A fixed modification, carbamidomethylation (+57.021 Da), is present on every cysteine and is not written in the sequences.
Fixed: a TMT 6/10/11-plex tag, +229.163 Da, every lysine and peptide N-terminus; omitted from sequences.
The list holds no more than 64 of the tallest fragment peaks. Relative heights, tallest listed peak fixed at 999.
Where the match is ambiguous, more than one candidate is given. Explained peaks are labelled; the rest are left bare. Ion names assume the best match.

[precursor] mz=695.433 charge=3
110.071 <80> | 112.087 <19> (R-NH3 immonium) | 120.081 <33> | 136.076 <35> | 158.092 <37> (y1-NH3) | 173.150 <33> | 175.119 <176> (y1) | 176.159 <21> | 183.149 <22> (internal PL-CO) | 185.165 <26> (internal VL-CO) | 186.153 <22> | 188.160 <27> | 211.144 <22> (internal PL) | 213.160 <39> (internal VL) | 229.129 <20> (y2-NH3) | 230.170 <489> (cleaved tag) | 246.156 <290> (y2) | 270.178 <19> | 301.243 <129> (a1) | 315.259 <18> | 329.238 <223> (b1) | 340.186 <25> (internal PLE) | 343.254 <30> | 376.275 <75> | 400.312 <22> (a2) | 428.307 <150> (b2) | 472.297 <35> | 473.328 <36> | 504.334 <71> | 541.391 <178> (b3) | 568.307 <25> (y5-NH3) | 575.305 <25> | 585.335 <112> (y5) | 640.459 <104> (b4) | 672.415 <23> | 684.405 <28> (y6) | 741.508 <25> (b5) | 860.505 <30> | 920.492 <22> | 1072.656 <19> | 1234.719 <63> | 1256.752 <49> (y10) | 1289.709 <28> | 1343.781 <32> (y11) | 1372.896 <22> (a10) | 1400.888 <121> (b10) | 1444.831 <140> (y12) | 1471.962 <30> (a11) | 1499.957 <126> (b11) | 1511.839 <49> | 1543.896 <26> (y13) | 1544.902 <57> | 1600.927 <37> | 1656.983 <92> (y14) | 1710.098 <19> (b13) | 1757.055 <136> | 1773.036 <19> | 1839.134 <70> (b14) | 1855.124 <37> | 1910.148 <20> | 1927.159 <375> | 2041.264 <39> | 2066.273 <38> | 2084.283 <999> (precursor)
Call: VVLVTSGGTKVPLEAR
Assignment confidence: 0.99
Could also be: none in contention
Modifications: only the fixed ones
Formula: C88[13C]8H168N22[15N]2O26
Protein match: Phosphopantothenate--cysteine ligase (PPCS, Q9HAB8)
Location: 37-52
Protein's organism: Homo sapiens
Measured neutral mass: 2083.277 Da
Order not shown by the fragments: G7-K10, P12-L13

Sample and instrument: Biological source: Homo sapiens. Sample conditions: material: esophageal biopsy; multiplexed: Barrett's esophagus, paired adjacent normal and non-Barrett's control biopsies. Digestion was done with trypsin. The experiment used Q Exactive HF-X as its mass spectrometer. Where isotope peaks gave a fragment's charge, it was converted to its singly charged m/z.